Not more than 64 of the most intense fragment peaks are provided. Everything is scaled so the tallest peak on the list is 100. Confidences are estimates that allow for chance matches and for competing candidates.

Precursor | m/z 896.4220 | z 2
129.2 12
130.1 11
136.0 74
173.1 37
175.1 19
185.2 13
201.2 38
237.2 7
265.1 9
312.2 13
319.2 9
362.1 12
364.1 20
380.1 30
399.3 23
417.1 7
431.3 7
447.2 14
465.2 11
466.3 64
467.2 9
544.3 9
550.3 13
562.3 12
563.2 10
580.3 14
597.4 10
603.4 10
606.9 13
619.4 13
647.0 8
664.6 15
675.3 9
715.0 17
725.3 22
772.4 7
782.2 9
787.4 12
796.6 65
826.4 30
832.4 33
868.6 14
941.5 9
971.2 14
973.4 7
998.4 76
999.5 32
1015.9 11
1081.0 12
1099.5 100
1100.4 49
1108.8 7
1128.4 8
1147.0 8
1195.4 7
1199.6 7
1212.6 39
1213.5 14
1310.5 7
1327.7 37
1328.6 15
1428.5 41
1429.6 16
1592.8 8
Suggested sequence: SLYTDITGDTSGDYRK (99%)
Formula: C76H118N20O30
Monoisotopic mass: 1790.8323 Da
Precursor mass error: -1.6 ppm
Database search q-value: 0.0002
Protein's organism: Xenopus laevis
Interpreted peaks: 466.3 y3; 725.3 y6; 826.4 y7; 941.5 y8; 998.4 y9; 1099.5 y10; 550.3 y10++; 1212.6 y11; 606.9 y11++; 1327.7 y12; 664.6 y12++; 1428.5 y13; 715.0 y13++; 796.6 y14++; 201.2 b2; 364.1 b3; 465.2 b4; 580.3 b5; 1310.5 y12-NH3; 787.4 y14-H2O++; 447.2 b4-H2O; 562.3 b5-H2O; 675.3 b6-H2O; 173.1 a2; 136.0 imm(Y); 467.2 y3 isotope; 999.5 y9 isotope; 1100.4 y10 isotope; 1213.5 y11 isotope; 1328.6 y12 isotope; 1429.6 y13 isotope

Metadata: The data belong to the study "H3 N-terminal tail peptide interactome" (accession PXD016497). The sample was taken from Xenopus laevis. Sample details: material: egg extract; extract: biotinylated H3.3 N-terminal tail peptide pull-down, streptavidin beads. Digestion enzyme: trypsin. Instrument = Orbitrap Fusion; fragmentation = HCD. Fragment masses are of low resolution, good to about 0.5 m/z.